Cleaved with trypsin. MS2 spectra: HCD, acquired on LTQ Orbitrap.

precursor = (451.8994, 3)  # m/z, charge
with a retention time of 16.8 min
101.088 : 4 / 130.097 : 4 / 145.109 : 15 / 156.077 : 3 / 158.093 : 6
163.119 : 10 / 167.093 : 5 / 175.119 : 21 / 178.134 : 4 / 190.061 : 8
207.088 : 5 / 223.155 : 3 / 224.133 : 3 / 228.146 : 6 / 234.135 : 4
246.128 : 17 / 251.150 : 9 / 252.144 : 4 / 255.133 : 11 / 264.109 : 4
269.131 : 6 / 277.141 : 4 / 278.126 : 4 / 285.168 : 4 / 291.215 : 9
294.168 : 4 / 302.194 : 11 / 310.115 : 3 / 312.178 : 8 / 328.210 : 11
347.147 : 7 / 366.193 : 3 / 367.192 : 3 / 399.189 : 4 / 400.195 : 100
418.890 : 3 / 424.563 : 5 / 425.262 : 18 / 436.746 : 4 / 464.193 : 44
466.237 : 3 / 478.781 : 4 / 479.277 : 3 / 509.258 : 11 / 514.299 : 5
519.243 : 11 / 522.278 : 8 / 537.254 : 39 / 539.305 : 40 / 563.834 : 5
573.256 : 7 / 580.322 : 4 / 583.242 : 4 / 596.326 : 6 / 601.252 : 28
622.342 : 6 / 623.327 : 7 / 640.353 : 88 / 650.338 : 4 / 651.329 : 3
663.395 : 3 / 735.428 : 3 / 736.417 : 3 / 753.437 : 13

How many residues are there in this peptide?
10 residues.

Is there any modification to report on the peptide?
Yes, namely an iTRAQ 4-plex tag on the N-terminus and oxidation on M1.

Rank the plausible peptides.
[iTRAQ4plex]-M[Oxidation]GDHLTNLHR [very strong, 99%]

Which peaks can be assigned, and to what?
175.119 → y(1) +R
312.178 → y(2) +H
425.262 → y(3) +L
539.305 → y(4) +N
640.353 → y(5) +T
753.437 → y(6) +L
464.193 → b(3) +[iTRAQ4plex]-M[Oxidation]GD
601.252 → b(4) +H
158.093 → y(1)-NH3
294.168 → y(2)-H2O
522.278 → y(4)-NH3
622.342 → y(5)-H2O
623.327 → y(5)-NH3
735.428 → y(6)-H2O
736.417 → y(6)-NH3
436.746 → y(7)-H2O^2
285.168 → b(2)-CH4SO
400.195 → b(3)-CH4SO
537.254 → b(4)-CH4SO
583.242 → b(4)-H2O
650.338 → b(5)-CH4SO
399.189 → b(6)-H2O^2
573.256 → a(4)
223.155 → int HL-CO
251.150 → int HL
310.115 → int GDH
466.237 → int HLTN
145.109 → cleaved tag

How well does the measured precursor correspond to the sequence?
The mass error is +1.7 ppm, as the calculated m/z is 451.8986.

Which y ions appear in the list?
y1, y2, y3, y4, y5 and y6.

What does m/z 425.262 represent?
m/z 425.262 is identified as y(3), representing the last 3 residues (LHR), charge 1+.

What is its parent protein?
Ferritin light chain (FTL, P02792), residues 145 to 154.